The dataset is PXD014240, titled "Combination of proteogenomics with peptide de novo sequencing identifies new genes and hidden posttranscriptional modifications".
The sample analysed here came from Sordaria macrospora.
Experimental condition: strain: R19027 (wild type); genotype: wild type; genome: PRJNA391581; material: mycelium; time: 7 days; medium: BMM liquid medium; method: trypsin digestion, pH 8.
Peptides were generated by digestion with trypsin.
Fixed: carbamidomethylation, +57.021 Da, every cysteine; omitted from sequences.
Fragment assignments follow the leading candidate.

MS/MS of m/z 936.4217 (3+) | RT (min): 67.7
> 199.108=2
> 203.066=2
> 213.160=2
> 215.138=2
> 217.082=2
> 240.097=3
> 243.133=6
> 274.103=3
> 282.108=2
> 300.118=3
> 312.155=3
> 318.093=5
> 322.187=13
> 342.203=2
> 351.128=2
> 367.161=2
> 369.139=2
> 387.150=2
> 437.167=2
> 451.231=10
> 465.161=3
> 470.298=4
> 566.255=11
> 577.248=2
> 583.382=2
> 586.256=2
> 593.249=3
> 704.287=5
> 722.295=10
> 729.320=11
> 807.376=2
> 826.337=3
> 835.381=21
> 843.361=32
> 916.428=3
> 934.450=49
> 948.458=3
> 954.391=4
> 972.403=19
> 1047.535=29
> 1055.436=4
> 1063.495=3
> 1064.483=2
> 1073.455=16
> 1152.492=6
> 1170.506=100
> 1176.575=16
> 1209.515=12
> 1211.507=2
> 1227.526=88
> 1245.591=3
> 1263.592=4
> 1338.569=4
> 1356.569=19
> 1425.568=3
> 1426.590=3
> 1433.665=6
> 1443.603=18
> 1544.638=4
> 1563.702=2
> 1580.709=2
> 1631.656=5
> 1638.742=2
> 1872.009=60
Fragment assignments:
199.108,PT internal
203.066,b2
213.160,IV internal
215.138,EI-28 internal
217.082,ES internal
243.133,EI internal
274.103,SEG internal
318.093,b3
322.187,y2
342.203,EIV internal
437.167,a4
451.231,y3
465.161,b4
470.298,KEIV internal
566.255,y4
577.248,y9-17(2+)
593.249,b5
704.287,b6-18
722.295,b6
729.320,y5
826.337,y6-17
835.381,b7
843.361,y6
934.450,b8
954.391,y7-18
972.403,y7
1047.535,b9
1055.436,y8-18
1073.455,y8
1152.492,y9-18
1170.506,y9
1176.575,b10
1209.515,y10-18
1227.526,y10
1245.591,y21(2+)
1338.569,y11-18
1356.569,y11
1433.665,b13-18
1443.603,y12
1544.638,y13
1563.702,b14-17
Sequence: SDDFKEIVIESTSEGPTENYDEFR (99%)
Modified residues: none | Formula: C121H179N29O48 | Mass error: -0.9 ppm | Intensity explained: 83% | Cleavages seen: 21 of 23 | From protein: Cofilin (SMACR_12757, A0A8S9A0L3) | Taxon: Sordaria macrospora | Precursor neutral mass: 2806.243 Da